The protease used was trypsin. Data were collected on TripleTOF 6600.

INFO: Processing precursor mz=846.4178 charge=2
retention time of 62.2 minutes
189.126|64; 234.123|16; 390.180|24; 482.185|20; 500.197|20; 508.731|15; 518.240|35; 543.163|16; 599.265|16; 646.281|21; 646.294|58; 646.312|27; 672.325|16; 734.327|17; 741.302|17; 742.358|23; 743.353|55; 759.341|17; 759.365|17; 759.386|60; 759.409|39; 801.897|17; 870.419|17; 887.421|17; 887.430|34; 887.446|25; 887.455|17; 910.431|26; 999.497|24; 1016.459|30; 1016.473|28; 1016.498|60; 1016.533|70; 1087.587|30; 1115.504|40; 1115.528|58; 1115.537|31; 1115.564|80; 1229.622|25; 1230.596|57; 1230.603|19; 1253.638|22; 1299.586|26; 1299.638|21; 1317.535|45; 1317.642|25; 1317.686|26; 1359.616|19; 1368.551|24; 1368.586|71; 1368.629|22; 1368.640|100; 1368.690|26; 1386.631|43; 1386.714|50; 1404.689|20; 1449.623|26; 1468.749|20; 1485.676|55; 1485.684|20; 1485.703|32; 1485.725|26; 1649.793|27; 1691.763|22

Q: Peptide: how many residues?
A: It has 15 residues.

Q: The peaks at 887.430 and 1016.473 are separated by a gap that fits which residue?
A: A residue mass of 129.043, that of glutamate (E), matches the observed gap of 129.043.

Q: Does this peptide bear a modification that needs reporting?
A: No.

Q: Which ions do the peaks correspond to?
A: y2 +VA at 189.126, b3 +NFQ at 390.180, b4 +Q at 518.240, b5 +Q at 646.294, b6 +L at 759.386, b7 +Q at 887.430, b8 +E at 1016.473, b9 +V at 1115.537, b10 +D at 1230.596, b11 +S at 1317.642, b6-NH3 at 742.358, b7-NH3 at 870.419, b11-H2O at 1299.586, b12-H2O at 1386.631, b13-H2O at 1485.703, a2 at 234.123

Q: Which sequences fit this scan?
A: NFQQQLQEVDSSVVA (prob. 99%)